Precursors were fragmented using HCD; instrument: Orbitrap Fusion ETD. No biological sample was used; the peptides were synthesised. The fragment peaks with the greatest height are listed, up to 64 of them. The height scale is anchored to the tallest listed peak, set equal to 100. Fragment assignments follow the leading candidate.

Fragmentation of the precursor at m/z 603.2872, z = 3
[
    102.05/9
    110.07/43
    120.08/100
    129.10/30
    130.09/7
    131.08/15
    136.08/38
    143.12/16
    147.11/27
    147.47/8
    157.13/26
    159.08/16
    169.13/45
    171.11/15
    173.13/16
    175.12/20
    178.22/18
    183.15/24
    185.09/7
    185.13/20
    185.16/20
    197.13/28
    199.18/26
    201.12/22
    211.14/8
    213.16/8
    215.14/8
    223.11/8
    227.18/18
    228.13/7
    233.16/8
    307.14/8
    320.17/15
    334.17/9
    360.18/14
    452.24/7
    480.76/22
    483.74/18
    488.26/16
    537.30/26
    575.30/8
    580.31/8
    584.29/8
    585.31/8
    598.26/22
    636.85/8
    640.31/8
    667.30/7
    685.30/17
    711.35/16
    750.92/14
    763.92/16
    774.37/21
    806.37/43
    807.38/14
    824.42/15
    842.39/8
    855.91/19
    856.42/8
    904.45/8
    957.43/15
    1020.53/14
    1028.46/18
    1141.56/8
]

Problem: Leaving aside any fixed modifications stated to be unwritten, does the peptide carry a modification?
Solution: Yes, it bears oxidation on M4 and carbamidomethylation on C14.

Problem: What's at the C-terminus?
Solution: Lysine, written K.

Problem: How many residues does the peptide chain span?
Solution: 16 amino acid residues.

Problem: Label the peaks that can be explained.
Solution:
ion	m/z
y1	147.11
y5	598.26
y6	711.35
y7	842.39
y8	957.43
y9	1028.46
y14++	806.37
y15++	855.91
b2	197.13
b6++	334.17
b9++	483.74
y1-H2O	129.10
y1-NH3	130.09
y14-CH4SO++	774.37
b12-H2O++	640.31
a2	169.13
H immonium	110.07
F immonium	120.08
y15++ isotope	856.42

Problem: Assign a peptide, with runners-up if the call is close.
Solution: PVSM(ox)VHLADMLSFC(cam)GK, probability 90%

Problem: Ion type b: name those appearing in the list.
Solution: b2, b6 and b9.

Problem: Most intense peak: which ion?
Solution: The peak at m/z 120.08 is F immonium: the immonium ion of phenylalanine.